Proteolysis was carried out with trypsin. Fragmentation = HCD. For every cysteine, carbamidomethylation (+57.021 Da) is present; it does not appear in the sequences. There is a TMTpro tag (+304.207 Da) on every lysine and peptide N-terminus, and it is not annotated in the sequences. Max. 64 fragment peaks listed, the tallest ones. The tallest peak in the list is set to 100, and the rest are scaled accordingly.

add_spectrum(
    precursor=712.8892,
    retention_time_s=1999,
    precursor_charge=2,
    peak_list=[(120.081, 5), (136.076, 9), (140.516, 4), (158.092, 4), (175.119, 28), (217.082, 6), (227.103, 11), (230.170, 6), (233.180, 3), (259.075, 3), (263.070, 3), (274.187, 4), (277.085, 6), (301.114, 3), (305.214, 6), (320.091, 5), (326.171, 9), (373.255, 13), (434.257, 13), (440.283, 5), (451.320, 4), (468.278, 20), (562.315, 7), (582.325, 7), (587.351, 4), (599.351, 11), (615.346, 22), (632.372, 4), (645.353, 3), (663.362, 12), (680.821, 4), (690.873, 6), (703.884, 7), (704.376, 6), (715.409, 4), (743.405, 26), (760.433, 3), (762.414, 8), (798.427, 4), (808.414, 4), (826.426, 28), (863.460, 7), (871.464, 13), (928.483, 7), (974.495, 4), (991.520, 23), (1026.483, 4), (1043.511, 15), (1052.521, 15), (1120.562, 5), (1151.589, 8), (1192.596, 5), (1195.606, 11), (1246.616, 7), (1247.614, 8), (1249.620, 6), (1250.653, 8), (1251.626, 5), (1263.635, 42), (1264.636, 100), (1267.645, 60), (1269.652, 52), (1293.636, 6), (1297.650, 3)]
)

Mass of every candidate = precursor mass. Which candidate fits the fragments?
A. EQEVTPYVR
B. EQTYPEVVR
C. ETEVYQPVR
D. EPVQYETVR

B fits best.

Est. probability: 0.99
Peak identities: 136.076 imm Y, 158.092 y(1)-NH3, 175.119 y(1), 274.187 y(2), 305.214 whole tag, 326.171 PEV internal, 373.255 y(3), 434.257 b(1), 562.315 b(2), 582.325 y(5)-NH3, 599.351 y(5), 645.353 b(3)-H2O, 663.362 b(3), 703.884 parent-H2O²⁺, 704.376 parent-NH3²⁺, 762.414 y(6), 798.427 a(4), 808.414 b(4)-H2O, 826.426 b(4), 863.460 y(7), 974.495 y(8)-NH3, 991.520 y(8), 1052.521 b(6), 1151.589 b(7), 1250.653 b(8)